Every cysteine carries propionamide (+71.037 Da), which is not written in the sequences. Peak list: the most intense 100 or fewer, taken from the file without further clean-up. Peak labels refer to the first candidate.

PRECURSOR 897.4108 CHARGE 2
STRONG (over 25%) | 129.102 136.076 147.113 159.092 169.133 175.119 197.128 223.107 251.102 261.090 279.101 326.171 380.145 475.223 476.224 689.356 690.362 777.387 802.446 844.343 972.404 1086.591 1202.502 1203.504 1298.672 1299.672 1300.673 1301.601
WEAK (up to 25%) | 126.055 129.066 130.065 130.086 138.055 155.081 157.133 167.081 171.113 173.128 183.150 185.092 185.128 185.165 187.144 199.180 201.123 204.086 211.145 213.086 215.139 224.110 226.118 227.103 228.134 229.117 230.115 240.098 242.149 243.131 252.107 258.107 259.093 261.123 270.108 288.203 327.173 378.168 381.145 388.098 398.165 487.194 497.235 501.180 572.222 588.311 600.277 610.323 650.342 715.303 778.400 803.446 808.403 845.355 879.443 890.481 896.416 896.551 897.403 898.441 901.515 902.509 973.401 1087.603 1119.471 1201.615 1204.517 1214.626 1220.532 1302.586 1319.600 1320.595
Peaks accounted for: 279.101 -> y2; 378.168 -> y3; 475.223 -> y4; 487.194 -> b4; 600.277 -> b5; 715.303 -> b6; 844.343 -> b7; 972.404 -> b8; 1119.471 -> b9; 1319.600 -> b11; 261.090 -> y2-H2O; 1202.502 -> b10-H2O; 897.403 -> precursor(2+); 326.171 -> PVE internal; 327.173 -> PVE internal iso1; 476.224 -> y4 iso1; 973.401 -> b8 iso1; 1203.504 -> b10-H2O iso1; 1204.517 -> b10-H2O iso2; 1320.595 -> b11 iso1
Best match: DSFHLDEQFTVPVEM (prob. 99%)
Elemental formula: C80H116N18O27S; Theoretical neutral mass: 1792.7978 Da; Mass error: +5.2 ppm; Cleavages seen: 9 of 14; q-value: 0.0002; Protein match: Alpha-2-antiplasmin (SERPINF2, P08697); Location: 253-267; Protein's organism: Homo sapiens; Neutral mass: 1792.807 Da; Termini: one end was not made by the enzyme; Residues the ladder does not order: D1-H4, T10-V11, E14-M15

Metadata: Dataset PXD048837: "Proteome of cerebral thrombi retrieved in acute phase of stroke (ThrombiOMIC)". organism=Homo sapiens. Recorded for this sample: material: cerebral thrombus; clinical group: acute ischemic stroke with large vessel occlusion; treatment: mechanical thrombectomy; extract: gel portion 130-40 kDa, in-gel tryptic digest. The peptides result from digestion with trypsin. These are HCD spectra acquired on Q Exactive.